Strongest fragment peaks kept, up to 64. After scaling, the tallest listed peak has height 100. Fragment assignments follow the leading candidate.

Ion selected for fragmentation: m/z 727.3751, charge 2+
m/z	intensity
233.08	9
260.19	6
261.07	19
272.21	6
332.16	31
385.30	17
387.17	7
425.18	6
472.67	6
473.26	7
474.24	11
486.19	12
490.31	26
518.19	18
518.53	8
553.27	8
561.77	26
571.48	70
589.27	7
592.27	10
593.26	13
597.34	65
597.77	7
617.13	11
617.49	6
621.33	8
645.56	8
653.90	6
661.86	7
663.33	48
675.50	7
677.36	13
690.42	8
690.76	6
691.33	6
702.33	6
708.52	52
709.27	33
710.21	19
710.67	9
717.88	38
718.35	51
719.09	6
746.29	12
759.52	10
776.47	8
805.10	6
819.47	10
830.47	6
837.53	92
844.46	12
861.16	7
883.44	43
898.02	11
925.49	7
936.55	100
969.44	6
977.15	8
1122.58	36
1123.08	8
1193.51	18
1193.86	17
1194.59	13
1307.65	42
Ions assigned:
- 260.19: y2 +LK
- 474.24: y4 +TL
- 571.48: y5 +P
- 708.52: y6 +H
- 837.53: y7 +E
- 936.55: y8 +V
- 1122.58: y9 +W
- 561.77: y9(2+)
- 1193.86: y10 +A
- 597.34: y10(2+)
- 661.86: y11(2+) +E
- 261.07: b2 +ME
- 332.16: b3 +A
- 518.19: b4 +W
- 617.49: b5 +V
- 746.29: b6 +E
- 883.44: b7 +H
- 1194.59: b10 +PTL
- 1307.65: b11 +L
- 690.42: y6-18
- 819.47: y7-18
- 233.08: a2
- 490.31: a4
- 589.27: a5
- 718.35: precursor-18(2+)
Match: MEAWVEHPTLLK [very strong, 99%]
Mods: none
Chemical formula: C67H104N16O18S
Calculated monoisotopic mass: 1452.7435 Da
Precursor mass error: -5.4 ppm
Protein match: Aconitate hydratase B (AB1Y20_016560, A0AB34IB11)
Protein's organism: Prymnesium parvum
Neutral mass: 1452.736 Da
Order not shown by the fragments: T9-L10

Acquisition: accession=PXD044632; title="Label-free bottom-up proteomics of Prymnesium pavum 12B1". The sample derives from Prymnesium parvum. Sample conditions: strain: 12B1; material: lyophilized cell pellet; extract: tryptic peptides (urea/SDS lysate). For digestion, trypsin was used. Instrument = Orbitrap Fusion; fragmentation = CID. The fragment scans are low resolution (about ±0.5 m/z).